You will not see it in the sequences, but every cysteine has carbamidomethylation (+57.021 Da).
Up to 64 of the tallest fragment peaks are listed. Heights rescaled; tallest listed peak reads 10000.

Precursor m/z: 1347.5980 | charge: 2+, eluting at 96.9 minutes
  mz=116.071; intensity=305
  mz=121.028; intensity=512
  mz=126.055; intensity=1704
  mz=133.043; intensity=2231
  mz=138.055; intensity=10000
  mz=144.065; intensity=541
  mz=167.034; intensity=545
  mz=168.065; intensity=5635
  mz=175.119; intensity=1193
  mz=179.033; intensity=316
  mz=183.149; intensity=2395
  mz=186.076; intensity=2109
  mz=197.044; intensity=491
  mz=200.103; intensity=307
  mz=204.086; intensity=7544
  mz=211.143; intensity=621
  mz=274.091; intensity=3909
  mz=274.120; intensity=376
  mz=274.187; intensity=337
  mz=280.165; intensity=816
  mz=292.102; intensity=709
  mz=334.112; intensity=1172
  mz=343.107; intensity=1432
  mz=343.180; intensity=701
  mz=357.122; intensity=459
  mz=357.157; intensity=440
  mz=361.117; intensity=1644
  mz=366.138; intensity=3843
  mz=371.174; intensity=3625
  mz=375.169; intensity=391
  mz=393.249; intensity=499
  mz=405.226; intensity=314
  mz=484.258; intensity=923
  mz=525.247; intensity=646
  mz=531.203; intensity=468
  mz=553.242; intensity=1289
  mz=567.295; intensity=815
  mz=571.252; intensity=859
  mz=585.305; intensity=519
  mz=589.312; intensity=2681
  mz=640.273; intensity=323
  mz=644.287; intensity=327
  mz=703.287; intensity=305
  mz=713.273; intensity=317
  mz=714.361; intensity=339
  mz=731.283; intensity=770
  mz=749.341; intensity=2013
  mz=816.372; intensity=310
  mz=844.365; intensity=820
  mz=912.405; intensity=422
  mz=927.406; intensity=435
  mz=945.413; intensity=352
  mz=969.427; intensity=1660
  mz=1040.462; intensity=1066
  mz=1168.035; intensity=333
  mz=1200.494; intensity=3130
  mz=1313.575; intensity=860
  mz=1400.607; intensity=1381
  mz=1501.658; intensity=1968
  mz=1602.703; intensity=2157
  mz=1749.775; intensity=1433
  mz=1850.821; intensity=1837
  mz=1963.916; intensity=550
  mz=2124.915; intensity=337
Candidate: EACPICITFTTSICAGYCPSMVR (0.99)
Elemental formula: C113H180N30O36S5; Matched intensity: 45%; Backbone bonds with an ion: 18 of 22; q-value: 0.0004; Residues whose order the peaks leave open: E1-C3, P4-I5, P19-S20
Peak identities: int. CPI (371.174); y10 (1200.494); y5 (589.312); immonium C(cam) (133.043); y14 (1602.703); y6 (749.341); y13 (1501.658); y16 (1850.821); y8 (969.427); b3 (361.117); y15 (1749.775); b3-H2O (343.107); y12 (1400.607); b5-H2O (553.242); y1 (175.119); y9 (1040.462); int. PICI (484.258); y11 (1313.575); b5 (571.252); b7 (844.365); b6 (731.283); y17 (1963.916); int. PICIT (585.305); int. CPIC (531.203); int. CIT-H2O (357.157); b8-H2O (927.406); y7 (912.405); int. CIT (375.169); b8 (945.413); y2 (274.187); b6-H2O (713.273); y3 (405.226); a7 (816.372); a6 (703.287)

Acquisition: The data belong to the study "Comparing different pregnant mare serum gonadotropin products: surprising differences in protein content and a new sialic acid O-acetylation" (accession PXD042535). The origin of the sample is Equus caballus. 50 µg of each product digested by modified FASP (3K MWCO filter, DTT reduction, iodoacetamide alkylation) with trypsin or GluC for 16 h, C18 ZipTip desalting; LC-MS/MS on Q Exactive. The sample: material: pregnant mare serum gonadotropin product; product: company D. Proteins were cut into peptides with trypsin. Instrument: Q Exactive.